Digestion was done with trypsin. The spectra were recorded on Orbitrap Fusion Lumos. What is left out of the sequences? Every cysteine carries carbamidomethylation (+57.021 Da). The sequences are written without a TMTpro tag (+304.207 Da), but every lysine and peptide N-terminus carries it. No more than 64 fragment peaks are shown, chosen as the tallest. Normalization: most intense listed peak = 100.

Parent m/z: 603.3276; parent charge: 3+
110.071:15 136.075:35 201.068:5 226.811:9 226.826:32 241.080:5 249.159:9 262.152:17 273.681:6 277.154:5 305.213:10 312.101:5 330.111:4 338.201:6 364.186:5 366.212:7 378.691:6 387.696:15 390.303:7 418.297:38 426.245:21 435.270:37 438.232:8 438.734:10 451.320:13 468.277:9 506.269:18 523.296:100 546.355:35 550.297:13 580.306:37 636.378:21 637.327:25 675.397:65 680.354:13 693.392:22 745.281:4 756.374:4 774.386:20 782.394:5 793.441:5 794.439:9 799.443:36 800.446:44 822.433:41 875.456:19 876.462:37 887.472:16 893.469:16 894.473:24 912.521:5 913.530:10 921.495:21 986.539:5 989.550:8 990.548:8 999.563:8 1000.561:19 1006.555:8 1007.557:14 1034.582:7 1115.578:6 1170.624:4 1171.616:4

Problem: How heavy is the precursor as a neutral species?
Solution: The value is 1806.961 Da, the product of (m/z − 1.00728) and 3.

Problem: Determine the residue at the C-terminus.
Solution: R, arginine.

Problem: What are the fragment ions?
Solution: 435.270 is y3 +FIR | 550.297 is y4 +N[+0.9840] | 637.327 is y5 +S | 774.386 is y6 +H | 387.696 is y6++ | 887.472 is y7 +L | 986.539 is y8 +V | 1115.578 is y9 +E | 680.354 is y11++ +MI | 580.306 is b3 +GSM | 693.392 is b4 +I | 822.433 is b5 +E | 921.495 is b6 +V | 1034.582 is b7 +L | 756.374 is y6-H2O | 378.691 is y6-H2O++ | 794.439 is a5 | 110.071 is imm(H) | 305.213 is whole tag

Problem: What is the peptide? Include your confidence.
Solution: GSMIEVLHSN[+0.9840]FIR (confidence 0.99)